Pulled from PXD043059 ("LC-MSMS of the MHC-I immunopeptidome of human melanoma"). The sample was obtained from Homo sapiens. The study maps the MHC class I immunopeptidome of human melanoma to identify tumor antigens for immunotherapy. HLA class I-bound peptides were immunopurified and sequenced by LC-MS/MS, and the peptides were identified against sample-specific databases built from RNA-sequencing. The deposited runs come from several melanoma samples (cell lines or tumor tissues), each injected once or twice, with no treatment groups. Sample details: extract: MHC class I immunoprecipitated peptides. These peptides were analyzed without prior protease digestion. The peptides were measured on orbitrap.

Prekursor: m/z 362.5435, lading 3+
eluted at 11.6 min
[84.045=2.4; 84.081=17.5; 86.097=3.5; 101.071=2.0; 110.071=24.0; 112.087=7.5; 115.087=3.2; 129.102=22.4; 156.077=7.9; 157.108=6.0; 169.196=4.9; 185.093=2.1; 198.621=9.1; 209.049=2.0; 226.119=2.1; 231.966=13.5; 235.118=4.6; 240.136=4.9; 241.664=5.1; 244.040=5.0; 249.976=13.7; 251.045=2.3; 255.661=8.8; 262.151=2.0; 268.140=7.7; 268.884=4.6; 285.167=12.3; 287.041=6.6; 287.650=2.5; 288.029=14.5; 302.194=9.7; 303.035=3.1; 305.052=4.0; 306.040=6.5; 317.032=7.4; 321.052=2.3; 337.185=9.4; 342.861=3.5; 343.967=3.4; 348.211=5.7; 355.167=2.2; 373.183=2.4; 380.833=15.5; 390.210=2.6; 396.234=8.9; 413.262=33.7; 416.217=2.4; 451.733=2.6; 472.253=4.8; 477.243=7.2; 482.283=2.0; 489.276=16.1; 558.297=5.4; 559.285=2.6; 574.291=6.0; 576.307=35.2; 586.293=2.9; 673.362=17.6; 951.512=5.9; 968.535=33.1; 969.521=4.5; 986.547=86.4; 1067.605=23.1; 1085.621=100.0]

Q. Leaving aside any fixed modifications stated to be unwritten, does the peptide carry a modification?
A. None.

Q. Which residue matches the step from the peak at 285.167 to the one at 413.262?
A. Spacing 128.095 -> lysine (K), residue mass 128.095.

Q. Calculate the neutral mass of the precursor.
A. 1084.609 Da [(m/z − 1.00728) × 3].

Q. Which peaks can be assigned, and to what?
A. {"y4": 489.276, "y5": 576.307, "y6": 673.362, "y6 2+": 337.185, "b2": 285.167, "b3": 413.262, "b4 2+": 255.661, "b8": 968.535, "y4-NH3": 472.253, "y5-H2O": 558.297, "y5-NH3": 559.285, "b2-NH3": 268.140, "b3-NH3": 396.234, "b3-NH3 2+": 198.621, "b8-NH3": 951.512, "p": 1085.621, "immonium Q-NH3": 84.045, "immonium K-NH3": 84.081, "immonium Q": 101.071, "immonium R-NH3": 112.087}

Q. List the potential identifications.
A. RQKPSQSRV
Chance of being right: 99%

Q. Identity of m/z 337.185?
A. m/z 337.185 = y6 2+; the last 6 residues (PSQSRV), charge 2+.

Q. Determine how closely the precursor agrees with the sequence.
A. Referenced to the computed m/z of 362.5440, the error is -1.4 ppm.

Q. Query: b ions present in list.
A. b2, b3, b4 and b8.